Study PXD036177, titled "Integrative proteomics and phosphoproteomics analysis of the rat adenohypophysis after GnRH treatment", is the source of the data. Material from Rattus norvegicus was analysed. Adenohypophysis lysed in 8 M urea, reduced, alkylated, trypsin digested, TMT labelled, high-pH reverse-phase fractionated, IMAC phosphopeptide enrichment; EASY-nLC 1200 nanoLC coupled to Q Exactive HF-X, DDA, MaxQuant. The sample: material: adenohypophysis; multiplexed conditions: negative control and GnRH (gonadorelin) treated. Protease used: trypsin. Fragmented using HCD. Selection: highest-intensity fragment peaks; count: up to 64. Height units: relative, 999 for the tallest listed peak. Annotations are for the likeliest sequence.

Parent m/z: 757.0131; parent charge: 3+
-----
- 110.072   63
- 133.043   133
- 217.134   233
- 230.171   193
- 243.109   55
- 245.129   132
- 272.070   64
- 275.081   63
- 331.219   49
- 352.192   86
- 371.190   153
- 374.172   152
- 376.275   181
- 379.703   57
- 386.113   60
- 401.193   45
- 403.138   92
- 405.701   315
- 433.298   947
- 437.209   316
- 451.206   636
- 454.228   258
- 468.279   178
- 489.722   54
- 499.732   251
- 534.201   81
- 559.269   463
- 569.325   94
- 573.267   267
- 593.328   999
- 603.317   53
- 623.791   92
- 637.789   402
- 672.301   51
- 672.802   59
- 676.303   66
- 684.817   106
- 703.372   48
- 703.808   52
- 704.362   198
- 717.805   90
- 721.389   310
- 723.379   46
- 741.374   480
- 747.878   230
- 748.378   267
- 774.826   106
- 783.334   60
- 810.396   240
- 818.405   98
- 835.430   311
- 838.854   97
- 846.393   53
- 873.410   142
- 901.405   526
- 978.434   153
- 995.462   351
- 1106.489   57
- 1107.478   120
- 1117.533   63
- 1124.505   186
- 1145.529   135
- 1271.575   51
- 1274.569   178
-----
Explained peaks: y1 376.28 | y2 433.30 | y3 593.33 | y4 721.39 | y5 835.43 | y6 995.46 | y7 1124.51 | y8 1271.58 | y9 2+ 684.82 | b1 331.22 | b2 468.28 | b3 569.33 | b5 741.37 | b5 2+ 371.19 | b6 901.41 | b6 2+ 451.21 | b7 2+ 499.73 | b8 1145.53 | b8 2+ 573.27 | b9 1274.57 | b9 2+ 637.79 | b10 2+ 717.81 | b11 2+ 774.83 | b12 2+ 838.85 | y4-NH3 704.36 | y5-NH3 818.41 | y6-NH3 978.43 | y6-NH3 2+ 489.72 | y7-H2O 1106.49 | y7-NH3 1107.48 | y9-NH3 2+ 676.30 | a6 873.41 | a8 1117.53 | int(PF-CO) 217.13 | int(NQ) 243.11 | int(PF) 245.13 | int(C(cam)N) 275.08 | int(PFE) 374.17 | int(C(cam)NQ) 403.14 | int(C(cam)PFE) 534.20 | Imm-H 110.07 | Imm-C(cam) 133.04 | tag ion 230.17
Proposed peptides: {"(tmt)-THTGDC(cam)PFEC(cam)NQC(cam)GK(tmt)": "99%"}
Modifications: a TMT 6/10/11-plex tag on the N-terminus, carbamidomethylation on C6, carbamidomethylation on C10, carbamidomethylation on C13 and a TMT 6/10/11-plex tag on K15; Error: +2.1 ppm; Bond coverage: 13 of 14; Observed mass: 2268.017 Da